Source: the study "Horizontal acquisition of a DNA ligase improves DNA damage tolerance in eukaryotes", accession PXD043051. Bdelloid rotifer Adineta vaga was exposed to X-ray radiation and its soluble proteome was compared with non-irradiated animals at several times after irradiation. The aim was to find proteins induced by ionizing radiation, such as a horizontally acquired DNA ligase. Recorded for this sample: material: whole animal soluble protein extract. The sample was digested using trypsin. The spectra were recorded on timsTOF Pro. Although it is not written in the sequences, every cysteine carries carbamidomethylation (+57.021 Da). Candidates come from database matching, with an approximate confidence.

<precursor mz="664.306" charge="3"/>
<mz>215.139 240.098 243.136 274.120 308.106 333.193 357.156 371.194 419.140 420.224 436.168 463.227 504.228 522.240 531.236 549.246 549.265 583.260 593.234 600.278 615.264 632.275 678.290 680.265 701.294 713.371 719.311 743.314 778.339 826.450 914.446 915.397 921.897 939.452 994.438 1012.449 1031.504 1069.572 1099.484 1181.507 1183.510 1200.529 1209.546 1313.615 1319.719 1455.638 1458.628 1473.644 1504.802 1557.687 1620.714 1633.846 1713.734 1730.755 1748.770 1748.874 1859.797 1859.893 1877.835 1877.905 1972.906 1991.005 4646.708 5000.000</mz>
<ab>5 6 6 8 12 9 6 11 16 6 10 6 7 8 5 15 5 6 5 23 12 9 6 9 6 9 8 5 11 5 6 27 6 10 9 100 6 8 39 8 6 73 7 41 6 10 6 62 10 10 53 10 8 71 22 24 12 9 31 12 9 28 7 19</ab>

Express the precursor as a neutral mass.
The neutral mass is 1989.896 Da, from (m/z − 1.00728) × 3.

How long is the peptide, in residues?
The peptide has 16 residues.

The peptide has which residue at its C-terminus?
Residue: lysine (K).

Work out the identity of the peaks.
333.193 → y2
420.224 → y3
549.265 → y4
778.339 → y6
915.397 → y7
1012.449 → y8
1099.484 → y9
1200.529 → y10
1313.615 → y11
1473.644 → y12
1620.714 → y13
1748.770 → y14
243.136 → b2
371.194 → b3
678.290 → b5
994.438 → y8-H2O
1183.510 → y10-NH3
1455.638 → y12-H2O
1730.755 → y14-H2O
1859.797 → y15-H2O
215.139 → a2
274.120 → int(SW)
308.106 → int(FC)
436.168 → int(QFC)
522.240 → int(FCIT)
549.246 → int(QFCI)
593.234 → int(PHDNE)
680.265 → int(PHDNES)

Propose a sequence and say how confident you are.
IEQFCITSPHDNESWK, very high, 99%